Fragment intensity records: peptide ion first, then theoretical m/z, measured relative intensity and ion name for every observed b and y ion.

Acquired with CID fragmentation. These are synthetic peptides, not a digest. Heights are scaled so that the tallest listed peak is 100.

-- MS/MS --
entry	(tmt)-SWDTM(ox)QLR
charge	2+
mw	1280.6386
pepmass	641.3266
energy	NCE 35
No.,m/z,Rel. Int.,Ion
1,288.203,1,y2
2,317.202,3,b1
3,416.262,1,y3
4,503.282,3,b2
5,618.308,100,b3
6,664.345,52,y5
7,719.356,4,b4
8,779.372,2,y6
9,866.392,4,b5
10,965.451,5,y7
11,994.450,5,b6
12,1107.534,6,b7

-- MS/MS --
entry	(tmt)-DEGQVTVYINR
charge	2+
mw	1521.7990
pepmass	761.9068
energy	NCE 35
No.,m/z,Rel. Int.,Ion
1,289.162,7,y2
2,345.197,53,b1
3,402.246,8,y3
4,474.240,50,b2
5,496.780,1,y8++
6,531.261,24,b3
7,565.309,35,y4
8,589.812,2,y10++
9,659.320,100,b4
10,664.378,18,y5
11,765.425,2,y6
12,859.436,39,b6
13,864.494,32,y7
14,958.504,67,b7
15,992.552,11,y8
16,1049.574,77,y9
17,1121.568,46,b8
18,1178.616,53,y10
19,1234.652,20,b9
20,1348.695,31,b10

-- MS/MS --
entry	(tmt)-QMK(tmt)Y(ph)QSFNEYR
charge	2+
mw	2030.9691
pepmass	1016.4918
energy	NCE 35
No.,m/z,Rel. Int.,Ion
1,338.182,75,y2
2,358.229,31,b1
3,467.225,14,y3
4,472.217,1,y7++
5,489.269,23,b2
6,581.268,28,y4
7,609.311,6,b5++
8,652.827,3,b6++
9,726.362,5,b7++
10,728.336,32,y5
11,772.361,12,y9++
12,783.383,18,b8++
13,815.368,44,y6
14,837.881,47,y10++
15,846.527,58,b3
16,847.904,41,b9++
17,929.436,100,b10++
18,943.427,30,y7
19,1089.557,26,b4
20,1186.456,33,y8
21,1217.615,36,b5
22,1304.647,6,b6
23,1451.716,17,b7
24,1543.714,19,y9
25,1565.759,23,b8
26,1674.755,24,y10
27,1694.801,79,b9
28,1857.865,42,b10

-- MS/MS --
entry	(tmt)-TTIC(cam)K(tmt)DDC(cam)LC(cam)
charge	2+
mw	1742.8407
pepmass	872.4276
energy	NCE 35
No.,m/z,Rel. Int.,Ion
1,331.218,3,b1
2,432.266,3,b2
3,452.163,1,y3
4,531.823,3,b5++
5,545.350,5,b3
6,567.190,2,y4
7,589.336,47,b6++
8,646.850,100,b7++
9,656.798,7,y8++
10,705.380,5,b4
11,707.322,1,y9++
12,726.865,35,b8++
13,783.407,43,b9++
14,1039.475,4,y6
15,1062.638,1,b5
16,1177.665,2,b6
17,1199.506,8,y7
18,1292.692,4,b7
19,1312.590,4,y8
20,1413.637,6,y9

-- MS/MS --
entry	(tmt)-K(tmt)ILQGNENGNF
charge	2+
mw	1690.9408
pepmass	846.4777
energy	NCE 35
No.,m/z,Rel. Int.,Ion
1,499.842,2,b5++
2,556.863,10,b6++
3,587.428,11,b1
4,621.385,23,b7++
5,678.406,28,b8++
6,694.279,1,y6
7,700.512,12,b2
8,706.917,18,b9++
9,751.301,4,y7
10,763.938,100,b10++
11,813.596,45,b3
12,879.359,2,y8
13,941.655,15,b4
14,992.443,2,y9
15,998.676,3,b5
16,1105.527,2,y10
17,1112.719,5,b6
18,1241.762,4,b7
19,1355.805,1,b8
20,1412.826,1,b9

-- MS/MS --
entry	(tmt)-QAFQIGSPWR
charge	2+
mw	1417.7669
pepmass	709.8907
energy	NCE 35
No.,m/z,Rel. Int.,Ion
1,301.656,5,y5++
2,358.229,54,b1
3,361.198,2,y2
4,429.266,3,b2
5,458.251,24,y3
6,576.334,41,b3
7,602.305,47,y5
8,704.393,17,b4
9,715.389,19,y6
10,817.477,49,b5
11,843.447,25,y7
12,874.498,29,b6
13,961.530,80,b7
14,990.516,44,y8
15,1058.583,2,b8
16,1061.553,100,y9
17,1244.662,36,b9

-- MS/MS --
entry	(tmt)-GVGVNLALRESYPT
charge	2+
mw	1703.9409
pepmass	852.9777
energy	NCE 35
No.,m/z,Rel. Int.,Ion
1,287.192,9,b1
2,386.260,10,b2
3,443.282,16,b3
4,467.214,3,y4
5,542.350,15,b4
6,555.353,21,b9++
7,596.256,2,y5
8,619.875,40,b10++
9,631.841,2,y11++
10,656.393,23,b5
11,660.351,2,y12++
12,663.391,16,b11++
13,744.922,14,b12++
14,752.357,100,y6
15,769.477,23,b6
16,793.449,10,b13++
17,840.514,18,b7
18,865.441,4,y7
19,936.479,16,y8
20,953.598,13,b8
21,1049.563,7,y9
22,1109.699,3,b9
23,1163.605,19,y10
24,1238.742,4,b10
25,1262.674,5,y11
26,1319.695,20,y12
27,1325.774,2,b11
28,1418.764,6,y13
29,1488.837,3,b12

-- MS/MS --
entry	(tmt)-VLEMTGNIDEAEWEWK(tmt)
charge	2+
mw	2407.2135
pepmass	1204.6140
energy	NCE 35
No.,m/z,Rel. Int.,Ion
1,376.276,23,y1
2,442.323,28,b2
3,562.355,88,y2
4,571.365,100,b3
5,691.398,30,y3
6,702.406,60,b4
7,803.453,52,b5
8,860.475,27,b6
9,877.477,94,y4
10,974.518,65,b7
11,1006.520,35,y5
12,1040.498,3,y15++
13,1077.557,65,y6
14,1087.602,64,b8
15,1206.599,5,y7
16,1321.626,75,y8
17,1331.671,50,b10
18,1402.708,29,b11
19,1434.710,30,y9
20,1531.751,61,b12
21,1548.753,22,y10
22,1605.775,46,y11
23,1706.822,43,y12
24,1717.830,15,b13
25,1837.863,29,y13
26,1846.873,34,b14
27,1966.905,13,y14

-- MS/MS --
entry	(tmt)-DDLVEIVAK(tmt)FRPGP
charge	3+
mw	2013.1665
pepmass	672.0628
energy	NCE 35
No.,m/z,Rel. Int.,Ion
1,270.145,14,y3
2,345.197,14,b1
3,426.246,11,y4
4,460.224,27,b2
5,465.790,5,y6++
6,501.308,27,y7++
7,550.843,24,y8++
8,573.314,70,y5
9,607.385,100,y9++
10,721.437,43,b9++
11,777.982,51,y12++
12,794.971,22,b10++
13,801.419,59,b5
14,835.496,30,y13++
15,873.022,22,b11++
16,914.503,24,b6
17,921.548,19,b12++
18,930.572,73,y6
19,950.059,32,b13++
20,1001.609,32,y7
21,1013.572,8,b7
22,1084.609,5,b8
23,1100.678,32,y8
24,1213.762,8,y9
25,1342.804,3,y10

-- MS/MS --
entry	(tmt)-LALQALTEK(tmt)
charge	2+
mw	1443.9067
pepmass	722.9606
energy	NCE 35
No.,m/z,Rel. Int.,Ion
1,343.254,61,b1
2,376.276,63,y1
3,414.291,76,b2
4,459.777,2,y6++
5,505.318,37,y2
6,527.375,74,b3
7,606.366,72,y3
8,655.434,100,b4
9,719.450,5,y4
10,726.471,18,b5
11,790.487,89,y5
12,839.555,52,b6
13,918.546,63,y6
14,940.603,31,b7
15,1031.630,61,y7
16,1069.646,35,b8
17,1102.667,71,y8

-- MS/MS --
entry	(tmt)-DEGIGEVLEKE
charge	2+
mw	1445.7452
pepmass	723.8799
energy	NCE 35
No.,m/z,Rel. Int.,Ion
1,276.155,7,y2
2,345.197,100,b1
3,402.211,38,y7++
4,405.198,11,y3
5,458.753,2,y8++
6,487.264,25,y9++
7,518.282,3,y4
8,531.261,98,b3
9,617.350,1,y5
10,644.345,2,b4
11,650.353,34,b10++
12,701.367,8,b5
13,803.415,5,y7
14,916.499,2,y8
15,929.478,14,b7
16,1042.562,54,b8
17,1102.563,3,y10
18,1171.604,27,b9

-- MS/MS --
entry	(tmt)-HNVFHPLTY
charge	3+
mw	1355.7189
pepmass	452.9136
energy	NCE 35
No.,m/z,Rel. Int.,Ion
1,182.081,18,y1
2,241.140,6,b2++
3,283.129,31,y2
4,290.674,17,b3++
5,364.208,2,b4++
6,367.229,6,b1
7,432.738,44,b5++
8,438.734,2,y7++
9,481.272,10,b2
10,493.266,13,y4
11,495.756,1,y8++
12,537.806,100,b7++
13,580.340,35,b3
14,588.330,47,b8++
15,727.409,4,b4
16,777.393,8,y6
17,864.468,2,b5